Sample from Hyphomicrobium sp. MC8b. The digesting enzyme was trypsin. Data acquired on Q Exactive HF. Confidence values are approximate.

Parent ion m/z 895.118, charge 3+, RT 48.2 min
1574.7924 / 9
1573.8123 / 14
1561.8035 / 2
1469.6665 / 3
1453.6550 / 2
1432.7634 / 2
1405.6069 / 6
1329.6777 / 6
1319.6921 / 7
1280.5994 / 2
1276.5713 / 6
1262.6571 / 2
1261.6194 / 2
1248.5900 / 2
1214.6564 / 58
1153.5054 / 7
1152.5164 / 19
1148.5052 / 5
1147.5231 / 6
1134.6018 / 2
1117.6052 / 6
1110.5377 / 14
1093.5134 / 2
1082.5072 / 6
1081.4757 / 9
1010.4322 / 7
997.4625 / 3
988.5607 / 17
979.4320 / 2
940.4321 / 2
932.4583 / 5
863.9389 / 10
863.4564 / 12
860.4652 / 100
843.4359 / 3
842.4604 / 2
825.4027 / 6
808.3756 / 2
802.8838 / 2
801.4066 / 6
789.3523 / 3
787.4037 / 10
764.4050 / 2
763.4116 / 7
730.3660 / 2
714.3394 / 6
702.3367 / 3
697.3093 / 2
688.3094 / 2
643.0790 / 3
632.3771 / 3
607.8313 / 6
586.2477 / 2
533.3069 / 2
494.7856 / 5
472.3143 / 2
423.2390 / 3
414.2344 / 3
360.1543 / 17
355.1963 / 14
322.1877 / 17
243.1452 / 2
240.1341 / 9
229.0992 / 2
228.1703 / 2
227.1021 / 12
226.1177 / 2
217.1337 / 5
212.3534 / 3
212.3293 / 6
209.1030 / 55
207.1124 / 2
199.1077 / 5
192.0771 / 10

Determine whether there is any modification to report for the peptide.
Yes, the peptide bears carbamidomethylation on C5 and deamidation on N8.

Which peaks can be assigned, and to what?
mz,ion
533.3069,y5+
632.3771,y6+ +V
763.4116,y7+ +M
860.4652,y8+ +P
988.5607,y9+ +K
494.7856,y9++
1117.6052,y10+ +E
1214.6564,y11+ +P
607.8313,y11++
1329.6777,y12+ +D
1573.8123,y14+ +PF
787.4037,y14++
209.1030,b2+ +AH
322.1877,b3+ +I
423.2390,b4+ +T
697.3093,b6+ +C[Carbamidomethyl]N
825.4027,b7+ +K
940.4321,b8+ +N[Deamidated]
997.4625,b9+ +G
1110.5377,b10+ +I
1469.6665,b13+ +PFD
842.4604,y8-H2O+
843.4359,y8-NH3+
730.3660,y13-NH3++
863.4564,y16-H2O++
863.9389,y16-NH3++
808.3756,b7-NH3+
979.4320,b9-H2O+
1093.5134,b10-NH3+
199.1077,int(PE-CO)
227.1021,int(PE)
229.0992,int(PM)
243.1452,int(NK)
355.1963,int(PEK)
360.1543,int(PFD)
414.2344,int(KN[Deamidated]GI)
586.2477,int(PFDPE)

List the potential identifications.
{"AHITC[Carbamidomethyl]NKN[Deamidated]GIPFDPEKPMVTSGIR": "98%"}